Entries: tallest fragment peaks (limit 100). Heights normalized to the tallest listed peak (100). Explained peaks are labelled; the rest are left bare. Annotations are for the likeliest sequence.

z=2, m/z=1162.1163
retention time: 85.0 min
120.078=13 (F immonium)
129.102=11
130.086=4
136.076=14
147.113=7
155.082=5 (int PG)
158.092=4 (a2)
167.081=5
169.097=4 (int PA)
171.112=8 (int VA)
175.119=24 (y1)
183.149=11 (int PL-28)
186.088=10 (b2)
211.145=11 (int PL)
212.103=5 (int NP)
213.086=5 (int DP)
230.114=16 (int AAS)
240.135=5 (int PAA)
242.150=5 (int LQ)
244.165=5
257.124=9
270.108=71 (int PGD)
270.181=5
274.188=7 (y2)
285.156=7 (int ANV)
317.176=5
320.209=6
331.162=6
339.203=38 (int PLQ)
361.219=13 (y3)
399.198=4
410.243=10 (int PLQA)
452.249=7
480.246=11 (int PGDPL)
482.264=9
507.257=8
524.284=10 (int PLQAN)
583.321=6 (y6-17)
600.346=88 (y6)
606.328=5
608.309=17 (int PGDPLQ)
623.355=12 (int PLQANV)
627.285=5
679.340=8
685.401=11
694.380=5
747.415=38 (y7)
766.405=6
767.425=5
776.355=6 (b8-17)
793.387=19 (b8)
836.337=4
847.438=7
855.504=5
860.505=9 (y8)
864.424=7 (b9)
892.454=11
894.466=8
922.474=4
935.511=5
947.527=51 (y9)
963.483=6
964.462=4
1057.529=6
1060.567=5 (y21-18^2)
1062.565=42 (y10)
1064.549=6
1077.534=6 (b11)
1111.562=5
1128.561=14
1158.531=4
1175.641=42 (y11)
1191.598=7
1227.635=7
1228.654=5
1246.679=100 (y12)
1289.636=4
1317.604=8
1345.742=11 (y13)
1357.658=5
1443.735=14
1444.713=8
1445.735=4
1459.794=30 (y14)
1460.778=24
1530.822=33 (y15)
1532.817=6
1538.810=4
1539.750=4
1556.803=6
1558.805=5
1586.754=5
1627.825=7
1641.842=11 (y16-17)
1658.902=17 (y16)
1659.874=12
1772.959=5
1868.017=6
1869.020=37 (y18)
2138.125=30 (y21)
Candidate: ANPGDPLQANVAIDSLFPAASVR - 0.99
Mods: none; Precursor error: +9.1 ppm; Matched intensity: 70%; Taxon: Candidatus Methylomirabilis; Neutral mass: 2322.218 Da

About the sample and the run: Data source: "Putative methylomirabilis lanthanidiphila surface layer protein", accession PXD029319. Species: Candidatus Methylomirabilis lanthanidiphila. Experimental condition: material: enriched S-layer patches from bioreactor enrichment culture; medium: nitrite mineral medium with methane; extract: S-layer enrichment (SDS boiling, ultracentrifugation). Peptides were generated by digestion with trypsin. Mass spectrometer used: Q Exactive.